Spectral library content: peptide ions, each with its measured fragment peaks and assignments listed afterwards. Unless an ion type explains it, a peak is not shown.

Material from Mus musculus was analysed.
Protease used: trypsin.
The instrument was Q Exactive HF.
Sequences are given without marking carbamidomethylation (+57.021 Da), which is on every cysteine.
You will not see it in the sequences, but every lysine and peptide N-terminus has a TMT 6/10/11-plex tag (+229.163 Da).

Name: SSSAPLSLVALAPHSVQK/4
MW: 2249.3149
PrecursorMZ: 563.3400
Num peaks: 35
110.072 42 imm(H)
143.118 15 int. VA-CO
157.134 12 int. AL-CO
171.113 13 int. VA
173.129 14 int. LS-CO
183.149 18 int. PL-CO
185.129 18 int. AL
201.124 16 int. LS
207.124 17 int. PH-CO
211.144 9 int. PL
225.099 16 int. HS
230.171 33 intact tag
235.119 75 int. PH
280.166 45 int. PLS-H2O
284.198 16 int. LVA
298.176 9 int. PLS
376.276 40 y1
404.236 9 b2
405.246 15 y5-H2O++
414.251 37 y5++
419.243 22 int. LAPH
453.773 16 y6-H2O++
462.777 39 y6++
473.256 13 b3-H2O
491.267 54 b3
504.335 45 y2
544.293 15 b4-H2O
603.404 40 y3
672.427 12 y4-H2O
690.436 100 y4
772.442 24 b6
827.496 22 y5
841.464 51 b7-H2O
859.474 30 b7
924.548 38 y6
ID confidence: very strong

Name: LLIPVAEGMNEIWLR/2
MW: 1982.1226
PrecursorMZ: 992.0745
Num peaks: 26
159.092 6 imm(W)
169.134 7 int. PV-CO
175.119 21 y1
197.129 8 int. PV
230.171 79 intact tag
244.094 3 int. NE
268.167 7 int. PVA
315.260 39 a1
343.255 99 b1
357.178 2 int. NEI
397.209 3 int. PVAE
428.345 16 a2
432.155 3 int. EGMN
456.339 100 b2
457.258 2 y3-NH3
474.284 3 y3
541.429 8 a3
569.424 32 b3
587.369 9 y4
765.544 3 b5
836.583 3 b6
1018.518 14 y8
1218.601 7 y10
1414.716 31 y12
1415.723 33 y12 isotope
1640.893 6 y14
ID confidence: very strong

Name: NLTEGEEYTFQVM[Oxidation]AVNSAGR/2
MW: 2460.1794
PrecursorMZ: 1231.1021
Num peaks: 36
120.081 11 imm(F)
136.076 8 imm(Y)
158.093 9 y1-NH3
175.119 18 y1
215.114 7 y2-NH3
230.170 68 intact tag
303.178 13 y3
316.218 25 a1
344.213 100 b1
390.210 31 y4
429.303 33 a2
457.298 45 b2
487.227 10 y5-NH3
504.253 13 y5
530.351 8 a3
558.346 32 b3
603.322 8 y6
659.394 12 a4
674.359 17 y7
687.389 30 b4
744.410 15 b5
757.399 15 y8-CH4SO
845.458 13 a6
856.469 9 y9-CH4SO
873.453 32 b6
974.501 8 a7
984.523 7 y10-CH4SO
1002.496 35 b7
1131.593 9 y11-CH4SO
1165.560 15 b8
1199.100 13 prec-CH4SO++
1248.596 8 b9-H2O
1266.607 12 b9
1395.696 13 y13-CH4SO
1524.741 8 y14-CH4SO
1710.811 9 y16-CH4SO
ID confidence: very strong

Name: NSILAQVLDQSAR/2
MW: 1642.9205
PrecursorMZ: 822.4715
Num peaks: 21
101.072 19 imm(Q)
112.087 9 imm(R-NH3)
158.093 22 y1-NH3
175.119 58 y1
200.103 9 int. AQ
230.171 100 intact tag
313.187 6 int. LAQ
316.219 9 a1
344.213 24 b1
403.251 16 a2
431.246 44 b2
443.237 10 y4-H2O
444.217 7 y4-NH3
461.247 58 y4
516.335 14 a3
544.330 31 b3
657.415 30 b4
728.452 19 b5
856.511 22 b6
987.524 9 y9
1100.608 10 y10
ID confidence: very strong